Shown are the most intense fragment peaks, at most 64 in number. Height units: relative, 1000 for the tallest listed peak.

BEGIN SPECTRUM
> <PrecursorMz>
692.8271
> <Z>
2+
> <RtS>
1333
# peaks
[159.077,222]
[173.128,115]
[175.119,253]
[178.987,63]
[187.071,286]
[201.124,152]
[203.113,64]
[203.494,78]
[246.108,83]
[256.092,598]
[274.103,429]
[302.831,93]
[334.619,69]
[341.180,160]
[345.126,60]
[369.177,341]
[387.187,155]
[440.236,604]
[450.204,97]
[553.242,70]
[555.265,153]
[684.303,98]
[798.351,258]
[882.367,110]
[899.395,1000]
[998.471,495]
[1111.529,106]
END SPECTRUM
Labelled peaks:
175.119: y1 +R
440.236: y3 +HQ
555.265: y4 +D
684.303: y5 +E
798.351: y6 +N
899.395: y7 +T
450.204: y7^2
998.471: y8 +V
187.071: b2 +DA
274.103: b3 +S
387.187: b4 +L
882.367: y7-NH3
256.092: b3-H2O
369.177: b4-H2O
159.077: a2
246.108: a3
173.128: int. SL-CO
201.124: int. SL
Shortlist:
1) DASLVTNEDHQR [near certain]
Mods: none | Chemical formula: C55H89N19O23 | Explained intensity: 88% | Backbone bonds with an ion: 9 of 11 | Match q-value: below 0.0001 | Protein: Centromere protein F (CENPF, P49454) | Protein positions: 771-782 | Taxon: Homo sapiens | Residues the ladder does not order: D1-A2, H10-Q11

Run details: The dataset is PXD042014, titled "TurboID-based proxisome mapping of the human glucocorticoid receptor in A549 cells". The sample was obtained from Homo sapiens. Sample conditions: strain: A549; material: cells; extract: streptavidin pull-down of biotinylated proteins. The protease used was trypsin. Data were collected with HCD fragmentation on Q Exactive HF.